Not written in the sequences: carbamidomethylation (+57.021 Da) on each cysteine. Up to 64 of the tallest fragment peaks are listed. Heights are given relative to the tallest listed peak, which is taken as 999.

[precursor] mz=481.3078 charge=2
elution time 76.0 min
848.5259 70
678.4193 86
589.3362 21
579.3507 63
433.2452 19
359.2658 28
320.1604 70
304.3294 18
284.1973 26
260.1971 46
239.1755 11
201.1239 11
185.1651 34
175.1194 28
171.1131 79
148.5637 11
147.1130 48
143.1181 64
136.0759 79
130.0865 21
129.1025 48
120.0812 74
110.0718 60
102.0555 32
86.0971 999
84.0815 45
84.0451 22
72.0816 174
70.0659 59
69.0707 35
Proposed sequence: IGIVGYVLK (0.99)
PTMs: none | Calculated mass: 960.6008 Da | Intensity explained: 82% | Bonds covered: 7 of 8 | Neutral mass: 960.601 Da | Residues whose order the peaks leave open: G5-Y6
Assigned peaks: {"y1": 147.11, "y2": 260.20, "y3": 359.27, "y5": 579.35, "y6": 678.42, "y8": 848.53, "b2": 171.11, "b3": 284.20, "y1-H2O": 129.10, "y1-NH3": 130.09, "a2": 143.12, "internal-VGY": 320.16, "internal-IVGY": 433.25, "immonium V": 72.08, "immonium K-NH3": 84.08, "immonium L/I": 86.10, "immonium Y": 136.08}

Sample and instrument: The protease used was trypsin. The mass spectrometer was Q Exactive.